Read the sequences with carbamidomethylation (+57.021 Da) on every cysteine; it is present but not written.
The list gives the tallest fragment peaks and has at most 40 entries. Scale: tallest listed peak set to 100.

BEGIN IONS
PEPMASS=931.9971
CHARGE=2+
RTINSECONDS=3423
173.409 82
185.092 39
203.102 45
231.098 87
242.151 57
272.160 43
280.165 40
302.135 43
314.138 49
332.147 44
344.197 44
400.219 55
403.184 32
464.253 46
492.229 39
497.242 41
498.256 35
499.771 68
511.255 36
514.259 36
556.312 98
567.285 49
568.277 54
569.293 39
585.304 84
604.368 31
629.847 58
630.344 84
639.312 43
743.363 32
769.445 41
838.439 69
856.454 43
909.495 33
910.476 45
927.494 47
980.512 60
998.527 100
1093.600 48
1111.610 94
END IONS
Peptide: SALQNAASIAALFLTTEAA (prob. 99%)
PTMs: none; Molecular formula: C82H135N21O28; Monoisotopic mass: 1861.9785 Da; Precursor mass error: +0.6 ppm; Bonds covered: 10 of 18; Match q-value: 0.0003; Measured neutral mass: 1861.980 Da; Specificity: one end was not made by the enzyme; Stretches of unproven order: S1-L3, A7-S8, F13-L14, T15-A19
Fragment annotation:
492.229	y5
272.160	b3
400.219	b4
514.259	b5
585.304	b6
743.363	b8
856.454	b9
927.494	b10
998.527	b11
1111.610	b12
497.242	b5-NH3
567.285	b6-H2O
568.277	b6-NH3
639.312	b7-NH3
838.439	b9-H2O
910.476	b10-NH3
980.512	b11-H2O
1093.600	b12-H2O
185.092	internal TT-H2O
203.102	internal TT
231.098	internal TE
242.151	internal LQ
302.135	internal TEA
332.147	internal TTE
403.184	internal TTEA

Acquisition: Taxon: Ferrimicrobium acidiphilum DSM 19497. Experimental condition: strain: DSM 19497; material: cells. The enzyme used for digestion was trypsin. Setup: Orbitrap Fusion, HCD.